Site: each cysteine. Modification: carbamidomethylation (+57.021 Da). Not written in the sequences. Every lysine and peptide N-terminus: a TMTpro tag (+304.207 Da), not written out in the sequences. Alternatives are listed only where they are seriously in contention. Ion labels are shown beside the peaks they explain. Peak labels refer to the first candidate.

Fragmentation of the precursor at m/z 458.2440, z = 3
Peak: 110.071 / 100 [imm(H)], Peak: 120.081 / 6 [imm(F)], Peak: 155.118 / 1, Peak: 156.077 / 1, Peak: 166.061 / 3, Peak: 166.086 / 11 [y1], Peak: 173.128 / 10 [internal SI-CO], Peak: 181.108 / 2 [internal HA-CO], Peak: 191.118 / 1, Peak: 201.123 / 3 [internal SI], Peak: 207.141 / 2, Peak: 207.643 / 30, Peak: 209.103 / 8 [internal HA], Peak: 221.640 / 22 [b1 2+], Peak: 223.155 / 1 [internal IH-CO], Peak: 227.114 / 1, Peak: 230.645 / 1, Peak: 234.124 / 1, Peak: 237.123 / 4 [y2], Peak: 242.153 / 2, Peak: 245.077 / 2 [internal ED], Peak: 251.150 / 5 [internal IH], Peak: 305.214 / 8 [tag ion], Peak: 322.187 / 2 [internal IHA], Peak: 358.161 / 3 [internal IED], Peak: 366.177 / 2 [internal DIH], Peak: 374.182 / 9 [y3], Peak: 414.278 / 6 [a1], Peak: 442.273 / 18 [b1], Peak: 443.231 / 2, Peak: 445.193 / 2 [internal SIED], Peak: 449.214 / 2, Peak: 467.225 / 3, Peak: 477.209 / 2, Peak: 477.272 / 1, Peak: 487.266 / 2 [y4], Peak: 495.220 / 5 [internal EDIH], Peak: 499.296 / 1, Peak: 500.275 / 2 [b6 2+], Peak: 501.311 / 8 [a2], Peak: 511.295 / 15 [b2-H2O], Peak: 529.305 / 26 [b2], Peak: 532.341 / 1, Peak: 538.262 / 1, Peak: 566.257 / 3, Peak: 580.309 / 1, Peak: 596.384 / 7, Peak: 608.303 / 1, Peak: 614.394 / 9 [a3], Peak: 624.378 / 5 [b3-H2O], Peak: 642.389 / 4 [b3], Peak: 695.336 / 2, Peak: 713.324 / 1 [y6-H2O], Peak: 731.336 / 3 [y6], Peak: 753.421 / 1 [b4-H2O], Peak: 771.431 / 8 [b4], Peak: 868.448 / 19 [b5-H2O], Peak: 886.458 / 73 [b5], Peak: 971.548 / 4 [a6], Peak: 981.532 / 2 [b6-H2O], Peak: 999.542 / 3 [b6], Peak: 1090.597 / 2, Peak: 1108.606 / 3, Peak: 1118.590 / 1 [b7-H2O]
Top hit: HSIEDIHAF
Match confidence: 99%
Could also be: nothing close
Theoretical neutral mass: 1371.7108 Da; Error: -0.4 ppm; Share of listed intensity explained: 84%; Bonds covered: 8 of 8; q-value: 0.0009; Organism: Rattus norvegicus; Peptide ends: one end was not made by the enzyme; Order not shown by the fragments: none

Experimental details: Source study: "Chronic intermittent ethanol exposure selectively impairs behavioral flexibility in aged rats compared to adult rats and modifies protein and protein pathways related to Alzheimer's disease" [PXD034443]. Material from Rattus norvegicus was analysed. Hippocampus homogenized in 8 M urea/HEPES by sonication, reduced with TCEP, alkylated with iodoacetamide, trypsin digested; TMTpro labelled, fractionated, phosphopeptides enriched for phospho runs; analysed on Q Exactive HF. Sample details: material: hippocampus; time: aged (70 weeks old at start); tmt mix: ethanol gavage and water gavage rats; fraction: 16. Digestion: trypsin. Acquisition was done on Q Exactive HF.